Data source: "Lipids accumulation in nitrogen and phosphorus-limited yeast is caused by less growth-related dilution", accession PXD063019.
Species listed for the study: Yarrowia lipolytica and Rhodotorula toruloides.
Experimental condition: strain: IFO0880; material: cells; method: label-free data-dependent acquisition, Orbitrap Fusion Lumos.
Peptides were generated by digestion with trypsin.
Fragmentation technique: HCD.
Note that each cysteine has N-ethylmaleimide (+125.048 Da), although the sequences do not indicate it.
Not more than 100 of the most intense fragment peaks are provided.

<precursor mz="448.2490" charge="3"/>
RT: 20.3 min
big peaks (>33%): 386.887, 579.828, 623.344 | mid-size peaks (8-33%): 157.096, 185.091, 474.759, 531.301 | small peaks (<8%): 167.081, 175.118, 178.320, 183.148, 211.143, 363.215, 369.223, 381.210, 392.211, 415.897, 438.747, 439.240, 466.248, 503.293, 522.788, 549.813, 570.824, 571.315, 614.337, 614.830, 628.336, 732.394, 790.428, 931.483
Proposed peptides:
- PSPLAQSHRPPR, 99%
PTMs: none
Formula: C58H95N21O16
Calculated mass: 1341.7266 Da
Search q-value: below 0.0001
Specificity: one end was not made by the enzyme
Fragment ions: 157.096 = a2, 167.081 = b2-H2O, 175.118 = y1, 183.148 = PL-CO internal, 185.091 = b2, 211.143 = PL internal, 369.223 = y3, 386.887 = y10^3+, 415.897 = y11^3+, 439.240 = y7^2+, 466.248 = y8-NH3^2+, 474.759 = y8^2+, 522.788 = y9-NH3^2+, 531.301 = y9^2+, 570.824 = y10-H2O^2+, 571.315 = y10-NH3^2+, 579.828 = y10^2+, 614.337 = y11-H2O^2+, 614.830 = y11-NH3^2+, 623.344 = y11^2+, 732.394 = y6-NH3, 931.483 = y8-NH3